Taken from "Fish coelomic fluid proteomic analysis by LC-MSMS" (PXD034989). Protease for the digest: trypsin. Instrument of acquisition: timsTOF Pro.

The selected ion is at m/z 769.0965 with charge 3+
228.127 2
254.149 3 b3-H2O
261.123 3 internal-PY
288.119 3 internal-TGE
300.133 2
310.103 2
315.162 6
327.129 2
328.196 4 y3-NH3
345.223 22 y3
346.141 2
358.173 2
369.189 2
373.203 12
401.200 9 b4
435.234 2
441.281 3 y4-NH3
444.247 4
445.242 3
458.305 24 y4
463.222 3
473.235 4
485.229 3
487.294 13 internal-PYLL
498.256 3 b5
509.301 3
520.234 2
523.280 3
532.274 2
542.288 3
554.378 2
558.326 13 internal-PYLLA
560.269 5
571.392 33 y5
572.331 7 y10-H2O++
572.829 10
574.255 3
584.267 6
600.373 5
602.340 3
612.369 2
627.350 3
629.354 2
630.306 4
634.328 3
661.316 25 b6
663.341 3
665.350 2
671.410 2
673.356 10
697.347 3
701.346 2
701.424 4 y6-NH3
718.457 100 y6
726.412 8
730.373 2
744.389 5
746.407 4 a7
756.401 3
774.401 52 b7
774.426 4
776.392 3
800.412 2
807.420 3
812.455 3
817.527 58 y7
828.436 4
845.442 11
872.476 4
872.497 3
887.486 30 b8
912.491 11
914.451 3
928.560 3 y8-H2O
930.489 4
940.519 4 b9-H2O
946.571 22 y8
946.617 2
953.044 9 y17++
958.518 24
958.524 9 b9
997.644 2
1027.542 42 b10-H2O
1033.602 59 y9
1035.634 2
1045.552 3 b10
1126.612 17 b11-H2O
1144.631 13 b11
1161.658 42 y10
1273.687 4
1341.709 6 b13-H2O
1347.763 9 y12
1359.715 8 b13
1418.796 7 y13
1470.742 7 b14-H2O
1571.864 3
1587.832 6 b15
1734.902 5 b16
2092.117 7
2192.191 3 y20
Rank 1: ITGEPYLLASVQSEVFLLGLR [99%]
Calculated mass: 2304.2729 Da | Matched intensity: 73% | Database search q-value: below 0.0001